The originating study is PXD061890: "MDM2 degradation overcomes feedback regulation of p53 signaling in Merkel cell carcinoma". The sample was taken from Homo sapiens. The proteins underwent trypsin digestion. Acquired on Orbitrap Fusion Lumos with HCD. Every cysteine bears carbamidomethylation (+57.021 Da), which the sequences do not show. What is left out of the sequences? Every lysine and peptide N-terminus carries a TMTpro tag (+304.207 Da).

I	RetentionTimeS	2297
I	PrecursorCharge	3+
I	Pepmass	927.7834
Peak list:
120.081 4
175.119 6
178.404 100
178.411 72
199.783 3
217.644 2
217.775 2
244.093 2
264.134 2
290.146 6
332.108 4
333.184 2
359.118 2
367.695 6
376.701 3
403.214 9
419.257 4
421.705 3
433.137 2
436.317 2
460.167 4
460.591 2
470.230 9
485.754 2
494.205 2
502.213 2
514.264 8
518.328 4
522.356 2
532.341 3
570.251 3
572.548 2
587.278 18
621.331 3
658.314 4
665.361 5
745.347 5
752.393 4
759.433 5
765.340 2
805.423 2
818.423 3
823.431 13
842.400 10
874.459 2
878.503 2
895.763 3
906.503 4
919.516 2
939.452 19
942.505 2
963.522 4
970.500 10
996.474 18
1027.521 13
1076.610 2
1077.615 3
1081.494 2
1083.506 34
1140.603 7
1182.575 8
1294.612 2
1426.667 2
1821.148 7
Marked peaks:
  120.081 imm(F)
  175.119 y1
  244.093 internal DQ
  290.146 y2
  332.108 internal TDD
  359.118 internal DDQ
  419.257 b1
  421.705 y8 2+
  460.167 internal TDDQ
  470.230 y9 2+
  518.328 b2
  570.251 y5-NH3
  587.278 y5
  658.314 y6
  665.361 b3
  745.347 y7
  752.393 b4
  759.433 b5-CH4SO
  805.423 b5-H2O
  823.431 b5
  842.400 y8
  906.503 b6-CH4SO
  939.452 y9
  942.505 a6
  963.522 b7-CH4SO
  970.500 b6
  996.474 y10
  1027.521 b7
  1076.610 b8-CH4SO
  1077.615 b8-CH4SO isotope
  1083.506 y11
  1140.603 b8
  1182.575 y12
Peptide matches: {"NVM[Oxidation]SAFGLTDDQVSGPPSAPAEDR": "very high, 99%"}
Molecular formula: C111[13C]7H186N30[15N]2O43S
Calculated monoisotopic mass: 2780.3248 Da
Error: +1.3 ppm
Intensity explained: 48%
Bonds covered: 18 of 23
Residues whose order the peaks leave open: T9-Q12, P20-E22